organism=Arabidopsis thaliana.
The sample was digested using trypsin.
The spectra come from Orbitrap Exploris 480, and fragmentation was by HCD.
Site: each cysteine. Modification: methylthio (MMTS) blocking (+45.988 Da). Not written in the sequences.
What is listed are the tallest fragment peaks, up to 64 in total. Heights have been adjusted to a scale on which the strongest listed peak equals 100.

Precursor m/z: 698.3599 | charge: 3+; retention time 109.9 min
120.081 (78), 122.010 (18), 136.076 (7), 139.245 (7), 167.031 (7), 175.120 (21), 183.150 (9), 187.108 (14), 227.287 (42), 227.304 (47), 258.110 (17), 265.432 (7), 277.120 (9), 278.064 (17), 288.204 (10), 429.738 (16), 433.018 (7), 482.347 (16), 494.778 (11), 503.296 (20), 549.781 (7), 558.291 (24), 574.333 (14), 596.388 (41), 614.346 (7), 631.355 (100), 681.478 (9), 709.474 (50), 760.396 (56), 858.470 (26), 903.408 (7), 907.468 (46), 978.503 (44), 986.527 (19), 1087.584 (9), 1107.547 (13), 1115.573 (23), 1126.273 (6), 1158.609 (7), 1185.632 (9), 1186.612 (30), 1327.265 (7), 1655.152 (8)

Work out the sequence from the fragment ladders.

A neutral mass of 2092.058 Da follows from the precursor at m/z 698.3599 with charge 3+.

The y series is read from the C-terminus and starts from water plus a proton (19.018):
y1 175.120: +156.102 = R
y2 288.204: +113.084 = L/I
y4 503.296: +215.092 = maybe N + T, or Q + S; order not shown
y5 574.333: +71.037 = A
y6 631.355: +57.022 = G
y7 760.396: +129.041 = E
y8 907.468: +147.072 = F
y9 978.503: +71.035 = A
y10 1107.547: +129.044 = E
Beyond the last y ion, up to the whole peptide (MH+): 985.52 = a gap of unknown composition

From a start of one proton (1.007), the b ions read from the N-terminal end:
b(n) 482.347: +481.340 = a gap of unknown composition
b(n) 596.388: +114.041 = N
b(n) 709.474: +113.086 = L/I
b(n) 858.470: +148.996 = C(+45.99)
b(n) 986.527: +128.057 = Q
b(n) 1115.573: +129.046 = E
b(n) 1186.612: +71.039 = A

So far the sequence reads <gap 481.340>NLCQEAFEGA<gap 215.092>LR, with masses in place of the unread parts. I and L are not distinguished.

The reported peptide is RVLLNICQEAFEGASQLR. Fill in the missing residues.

- RVLL: calculated 481.338, observed 481.340
- SQ: calculated 215.091, observed 215.092
Total: 2092.056 Da calculated, 2092.058 Da from the precursor.

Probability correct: 99%
Matched peaks: y6+ (631.355), imm. F (120.081), y7+ (760.396), b6+ (709.474), y8+ (907.468), y9+ (978.503), b5+ (596.388), b10+ (1186.612), b7+ (858.470), b9++ (558.291), b9+ (1115.573), y1+ (175.120), y4+ (503.296), b8+ (986.527), internal-QE (258.110), internal-CQ (278.064), b7++ (429.738), b4+ (482.347), y5+ (574.333), y10+ (1107.547), y2+ (288.204), internal-FE (277.120), a6+ (681.478), a9+ (1087.584), a10+ (1158.609), b9-NH3++ (549.781)